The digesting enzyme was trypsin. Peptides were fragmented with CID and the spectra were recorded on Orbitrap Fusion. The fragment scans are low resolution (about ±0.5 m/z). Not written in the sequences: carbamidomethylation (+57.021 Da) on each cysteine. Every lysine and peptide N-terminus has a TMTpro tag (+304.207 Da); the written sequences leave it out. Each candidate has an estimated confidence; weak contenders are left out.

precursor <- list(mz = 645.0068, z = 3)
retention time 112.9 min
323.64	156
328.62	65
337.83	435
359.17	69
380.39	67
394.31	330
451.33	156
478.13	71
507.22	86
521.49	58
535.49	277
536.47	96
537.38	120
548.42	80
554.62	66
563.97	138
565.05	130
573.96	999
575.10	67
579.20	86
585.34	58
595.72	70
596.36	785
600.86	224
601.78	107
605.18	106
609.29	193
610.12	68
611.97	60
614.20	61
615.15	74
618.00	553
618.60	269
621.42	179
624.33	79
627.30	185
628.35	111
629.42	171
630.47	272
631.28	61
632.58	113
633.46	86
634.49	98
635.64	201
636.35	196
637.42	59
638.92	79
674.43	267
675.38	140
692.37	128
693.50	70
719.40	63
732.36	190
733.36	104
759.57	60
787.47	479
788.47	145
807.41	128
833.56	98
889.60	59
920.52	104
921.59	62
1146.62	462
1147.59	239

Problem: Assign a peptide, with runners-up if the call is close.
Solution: MTHLPELDTLSSER - 99%

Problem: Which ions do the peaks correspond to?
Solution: 478.13 y4; 692.37 y6; 807.41 y7; 920.52 y8; 1146.62 y10; 573.96 y10(2+); 630.47 y11(2+); 537.38 b2; 674.43 b3; 337.83 b3(2+); 787.47 b4; 394.31 b4(2+); 507.22 b6(2+); 563.97 b7(2+); 719.40 b10-18(2+); 759.57 a4; 621.42 b8(2+) or y11-18(2+); 675.38 b3+i; 693.50 y6+i; 788.47 b4+i; 921.59 y8+i; 1147.59 y10+i

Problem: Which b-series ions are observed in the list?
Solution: b2, b3, b4, b6 and b7.

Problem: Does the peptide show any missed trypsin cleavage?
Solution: Missed sites: 0.

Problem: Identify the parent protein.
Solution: Protein transport protein Sec24B (SEC24B, O95487), residues 1196 to 1209.

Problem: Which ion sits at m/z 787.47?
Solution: The signal at m/z 787.47 corresponds to b4, namely the first 4 residues (MTHL), charge 1+.